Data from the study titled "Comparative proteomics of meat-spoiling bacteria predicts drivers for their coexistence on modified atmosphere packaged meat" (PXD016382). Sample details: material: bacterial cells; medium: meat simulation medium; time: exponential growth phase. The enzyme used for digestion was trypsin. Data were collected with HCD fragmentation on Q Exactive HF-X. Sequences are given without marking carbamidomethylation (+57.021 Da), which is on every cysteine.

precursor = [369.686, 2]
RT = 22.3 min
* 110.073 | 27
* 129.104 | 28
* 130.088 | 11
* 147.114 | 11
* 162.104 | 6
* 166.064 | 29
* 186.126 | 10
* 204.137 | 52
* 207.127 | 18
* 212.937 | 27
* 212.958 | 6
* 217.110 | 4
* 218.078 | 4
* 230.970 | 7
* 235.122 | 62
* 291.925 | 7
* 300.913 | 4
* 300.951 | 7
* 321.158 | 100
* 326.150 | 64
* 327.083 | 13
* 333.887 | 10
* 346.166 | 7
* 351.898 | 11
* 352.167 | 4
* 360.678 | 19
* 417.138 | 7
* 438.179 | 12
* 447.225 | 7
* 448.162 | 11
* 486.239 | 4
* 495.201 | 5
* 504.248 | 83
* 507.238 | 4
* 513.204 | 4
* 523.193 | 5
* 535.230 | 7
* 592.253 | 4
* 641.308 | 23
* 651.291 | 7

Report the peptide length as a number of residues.
Peptide length = 8 residues.

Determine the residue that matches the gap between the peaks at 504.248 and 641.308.
Spacing 137.060 -> histidine (H), residue mass 137.059.

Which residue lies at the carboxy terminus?
Lysine [K].

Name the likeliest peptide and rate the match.
PHGGGEGK, 98%

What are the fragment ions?
321.158	y7^2+
504.248	y6
235.122	b2
204.137	y2
129.104	y1-H2O
110.073	H immonium
641.308	y7
360.678	parent-H2O^2+
207.127	a2
147.114	y1
130.088	y1-NH3
186.126	y2-H2O
447.225	y5
535.230	b6
592.253	b7
217.110	b2-H2O
486.239	y6-H2O
507.238	a6